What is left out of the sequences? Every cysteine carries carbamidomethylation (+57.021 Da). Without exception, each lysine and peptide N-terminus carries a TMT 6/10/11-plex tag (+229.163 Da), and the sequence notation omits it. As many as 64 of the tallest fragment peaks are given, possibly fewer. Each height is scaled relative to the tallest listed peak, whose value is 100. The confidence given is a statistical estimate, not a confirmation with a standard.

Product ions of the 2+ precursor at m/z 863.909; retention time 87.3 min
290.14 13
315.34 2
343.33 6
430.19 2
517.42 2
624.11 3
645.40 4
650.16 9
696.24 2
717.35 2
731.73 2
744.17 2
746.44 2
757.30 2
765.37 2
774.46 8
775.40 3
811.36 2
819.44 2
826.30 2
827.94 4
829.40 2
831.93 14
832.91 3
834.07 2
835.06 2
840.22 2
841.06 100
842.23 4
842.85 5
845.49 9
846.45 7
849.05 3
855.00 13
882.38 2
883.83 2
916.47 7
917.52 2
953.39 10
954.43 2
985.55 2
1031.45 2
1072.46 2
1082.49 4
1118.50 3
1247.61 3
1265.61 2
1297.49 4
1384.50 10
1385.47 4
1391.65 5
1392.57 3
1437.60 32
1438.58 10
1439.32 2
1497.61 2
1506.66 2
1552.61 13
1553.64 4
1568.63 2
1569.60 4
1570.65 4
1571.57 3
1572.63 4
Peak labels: 290.14 -> y2 +DR, 696.24 -> y6, 811.36 -> y7 +S[+27.9949], 882.38 -> y8 +A, 953.39 -> y9 +A, 1082.49 -> y10 +E, 1297.49 -> y12 +SQ, 1384.50 -> y13 +S, 343.33 -> b1 +L, 430.19 -> b2 +S, 645.40 -> b4 +SQ, 774.46 -> b5 +E, 845.49 -> b6 +A, 916.47 -> b7 +A, 1031.45 -> b8 +S[+27.9949], 1118.50 -> b9 +S, 1265.61 -> b10 +F, 1437.60 -> b12 +GD, 1552.61 -> b13 +D, 757.30 -> b5-NH3, 1247.61 -> b10-H2O, 315.34 -> a1, 855.00 -> prec-H2O^2+, 775.40 -> b5 M+1, 917.52 -> b7 M+1, 954.43 -> y9 M+1, 1385.47 -> y13 M+1, 1438.58 -> b12 M+1, 1553.64 -> b13 M+1
Proposed peptides:
1. LSSQEAAS[+27.9949]SFGDDR | high
2. LSSQEAASS[+27.9949]FGDDR | very low
Formula: C68[13C]4H112N19[15N]O29
Calculated mass: 1725.8009 Da
Share of listed intensity explained: 46%
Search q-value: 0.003
Protein match: Propionyl-CoA carboxylase alpha chain, mitochondrial (PCCA, P05165)
Organism: Homo sapiens

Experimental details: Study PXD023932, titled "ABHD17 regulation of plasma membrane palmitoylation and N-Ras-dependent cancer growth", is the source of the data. Sample origin: Homo sapiens. Experimental condition: strain: OCI-AML3; material: cells. Cleaved with trypsin. Spectra were acquired by CID fragmentation. Fragment masses are of low resolution, good to about 0.5 m/z.